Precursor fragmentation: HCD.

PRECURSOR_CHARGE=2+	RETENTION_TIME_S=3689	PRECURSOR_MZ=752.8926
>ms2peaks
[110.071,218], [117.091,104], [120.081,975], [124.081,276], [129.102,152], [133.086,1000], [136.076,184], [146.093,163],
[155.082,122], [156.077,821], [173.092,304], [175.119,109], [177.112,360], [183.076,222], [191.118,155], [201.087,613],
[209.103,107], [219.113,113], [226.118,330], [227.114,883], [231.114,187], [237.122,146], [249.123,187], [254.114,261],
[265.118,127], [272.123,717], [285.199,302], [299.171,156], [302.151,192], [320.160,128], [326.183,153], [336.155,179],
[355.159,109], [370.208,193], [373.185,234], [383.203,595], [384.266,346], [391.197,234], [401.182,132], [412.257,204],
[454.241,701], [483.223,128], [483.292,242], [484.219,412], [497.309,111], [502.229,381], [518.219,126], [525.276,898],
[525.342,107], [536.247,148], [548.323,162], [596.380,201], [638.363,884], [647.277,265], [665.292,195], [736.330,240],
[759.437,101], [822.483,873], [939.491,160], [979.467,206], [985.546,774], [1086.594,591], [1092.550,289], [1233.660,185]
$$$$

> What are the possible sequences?
EAAFTYAIIAAGVAH, 99%

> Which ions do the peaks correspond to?
| m/z | ion |
|---|---|
| 110.071 | immonium H |
| 120.081 | immonium F |
| 136.076 | immonium Y |
| 156.077 | y(1) |
| 173.092 | a(2) |
| 183.076 | b(2)-18 |
| 191.118 | int(AF-28) |
| 201.087 | b(2) |
| 209.103 | y(2)-18 |
| 219.113 | int(AF) |
| 227.114 | y(2) |
| 231.114 | int(FT-18) |
| 237.122 | int(TY-28) |
| 249.123 | int(FT) |
| 254.114 | b(3)-18 |
| 265.118 | int(TY) |
| 272.123 | b(3) |
| 299.171 | int(AAGV) |
| 302.151 | int(AFT-18) |
| 320.160 | int(AFT) |
| 326.183 | y(3) |
| 336.155 | int(TYA) |
| 383.203 | y(4) |
| 391.197 | int(AAFT) |
| 401.182 | b(4)-18 |
| 454.241 | y(5) |
| 483.223 | int(AFTY) |
| 502.229 | b(5)-18 |
| 525.276 | y(6) |
| 638.363 | y(7) |
| 665.292 | b(6)-18 |
| 736.330 | b(7)-18 |
| 822.483 | y(9) |
| 985.546 | y(10) |
| 1086.594 | y(11) |
| 1233.660 | y(12) |

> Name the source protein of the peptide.
Protein Wnt-7a (WNT7A, O00755), residues 103 to 117.

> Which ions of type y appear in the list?
y1, y2, y3, y4, y5, y6, y7, y9, y10, y11 and y12.

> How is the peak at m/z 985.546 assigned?
mz=985.546; ion=y(10); description=the last 10 residues (YAIIAAGVAH), charge 1+

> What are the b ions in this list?
b2 and b3.